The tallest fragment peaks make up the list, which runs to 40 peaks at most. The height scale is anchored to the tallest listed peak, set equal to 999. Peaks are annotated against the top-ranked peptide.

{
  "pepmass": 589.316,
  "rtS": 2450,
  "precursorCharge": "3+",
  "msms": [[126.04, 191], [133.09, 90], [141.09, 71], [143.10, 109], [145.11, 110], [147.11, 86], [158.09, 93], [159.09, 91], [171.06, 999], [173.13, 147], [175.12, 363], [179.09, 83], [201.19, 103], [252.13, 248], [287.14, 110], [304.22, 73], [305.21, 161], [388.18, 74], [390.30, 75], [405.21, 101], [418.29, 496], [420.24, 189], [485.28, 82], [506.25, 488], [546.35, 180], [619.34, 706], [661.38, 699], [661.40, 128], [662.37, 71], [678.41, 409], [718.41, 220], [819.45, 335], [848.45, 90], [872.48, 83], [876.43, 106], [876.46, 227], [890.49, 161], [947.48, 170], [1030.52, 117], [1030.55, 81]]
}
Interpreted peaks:
- y1, 175.12
- y3, 405.21
- y8, 848.45
- b3, 661.38
- y1-NH3, 158.09
- y2-NH3, 287.14
- y3-NH3, 388.18
- cleaved tag, 305.21
Peptide: [+304.2054]-EVQEQATTLGTER [probable, 90%]
Mods: an iTRAQ 8-plex tag on the N-terminus
Intensity explained: 20%
Backbone bonds with an ion: 4 of 12
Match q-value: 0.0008
Neutral mass: 1764.926 Da
Order not fixed by the main ion series: E1-Q3, E4-Q5, A6-G10, T11-E12

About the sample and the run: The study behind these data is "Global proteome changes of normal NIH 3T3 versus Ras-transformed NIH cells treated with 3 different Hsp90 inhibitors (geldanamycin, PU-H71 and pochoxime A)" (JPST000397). organism=Mus musculus. Conditions of this sample: material: cultured fibroblast cells; time: 24 h treatment; medium: DMEM with 10% fetal bovine serum; mixed in run: normal NIH-3T3 and Ras-transformed NIH-3T3 cells treated with vehicle (DMSO), geldanamycin, PU-H71 or pochoxime A. The protein sample was treated with trypsin for digestion. Spectrometer: TripleTOF 5600.